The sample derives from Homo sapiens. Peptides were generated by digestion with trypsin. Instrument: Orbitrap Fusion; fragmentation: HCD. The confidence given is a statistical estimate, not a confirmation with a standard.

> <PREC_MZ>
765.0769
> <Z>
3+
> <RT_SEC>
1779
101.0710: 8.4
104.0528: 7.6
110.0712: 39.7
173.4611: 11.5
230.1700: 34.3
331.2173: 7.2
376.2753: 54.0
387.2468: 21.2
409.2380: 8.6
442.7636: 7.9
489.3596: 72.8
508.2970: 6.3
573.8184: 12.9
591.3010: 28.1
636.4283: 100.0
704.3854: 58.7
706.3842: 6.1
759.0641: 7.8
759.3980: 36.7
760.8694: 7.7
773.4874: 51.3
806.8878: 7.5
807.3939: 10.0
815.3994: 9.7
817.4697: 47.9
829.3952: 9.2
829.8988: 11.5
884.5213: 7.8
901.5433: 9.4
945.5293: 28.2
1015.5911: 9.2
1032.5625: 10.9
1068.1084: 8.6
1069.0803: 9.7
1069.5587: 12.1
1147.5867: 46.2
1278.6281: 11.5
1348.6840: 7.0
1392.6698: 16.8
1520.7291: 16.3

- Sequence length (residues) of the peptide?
  15 residues in total.

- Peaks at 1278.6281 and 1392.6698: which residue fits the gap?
  The two peaks differ by 114.0417; this matches asparagine (N), residue mass 114.0429.

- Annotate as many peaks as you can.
  * 376.2753 = y1
* 489.3596 = y2
* 636.4283 = y3
* 773.4874 = y4
* 387.2468 = y4^2
* 901.5433 = y5
* 1015.5911 = y6
* 508.2970 = y6^2
* 573.8184 = y7^2
* 1348.6840 = y9
* 331.2173 = b1
* 591.3010 = b3
* 704.3854 = b4
* 817.4697 = b5
* 945.5293 = b6
* 1032.5625 = b7
* 1147.5867 = b8
* 1278.6281 = b9
* 1392.6698 = b10
* 1520.7291 = b11
* 829.3952 = b12^2
* 884.5213 = y5-17
* 442.7636 = y5-17^2
* 759.0641 = parent-18^3
* 759.3980 = parent-17^3
* 101.0710 = Q immonium
* 104.0528 = M immonium
* 110.0712 = H immonium
* 230.1700 = intact tag
* 829.8988 = b12^2 M+1

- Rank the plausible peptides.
  [TMT6plex]-TMELLQSDMNQHFLK[TMT6plex]
Match probability: 99%
Next best: nothing close

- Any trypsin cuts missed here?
  Missed cleavages: none.